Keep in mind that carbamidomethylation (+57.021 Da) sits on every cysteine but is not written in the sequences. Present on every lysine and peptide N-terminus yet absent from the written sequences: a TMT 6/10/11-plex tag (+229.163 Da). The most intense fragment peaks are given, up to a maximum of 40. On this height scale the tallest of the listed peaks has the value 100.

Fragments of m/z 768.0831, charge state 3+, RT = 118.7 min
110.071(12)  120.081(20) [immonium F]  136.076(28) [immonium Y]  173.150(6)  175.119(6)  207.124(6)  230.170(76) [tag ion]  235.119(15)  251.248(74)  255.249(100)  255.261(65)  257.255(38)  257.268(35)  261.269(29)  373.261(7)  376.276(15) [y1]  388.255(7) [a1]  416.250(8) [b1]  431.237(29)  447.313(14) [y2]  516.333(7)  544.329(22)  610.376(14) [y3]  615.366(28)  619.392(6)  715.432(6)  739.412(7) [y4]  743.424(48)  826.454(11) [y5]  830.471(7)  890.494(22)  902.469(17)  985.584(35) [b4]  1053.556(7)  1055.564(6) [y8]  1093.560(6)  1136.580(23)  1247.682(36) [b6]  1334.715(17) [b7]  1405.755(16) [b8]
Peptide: WKPDFDSAASEYAK - 0.99
Mods: only the fixed ones
Formula: C98[13C]12H163N20[15N]3O30
Calculated mass: 2301.2250 Da
Explained intensity: 33%
Bonds covered: 10 of 13
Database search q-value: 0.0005
Neutral mass: 2301.227 Da
Residues the ladder does not order: K2-D4, F5-D6

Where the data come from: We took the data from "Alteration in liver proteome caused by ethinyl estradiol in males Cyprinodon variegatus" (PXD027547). Taxon: Cyprinodon variegatus. The sample: run type: fraction series; material: liver; sex: male; TMT mix: 5 ethinyl estradiol 100 ng/L pools and 5 solvent control (DMSO) pools; time: 7 days exposure. The sample was digested using trypsin. Spectrometer: LTQ Orbitrap Elite.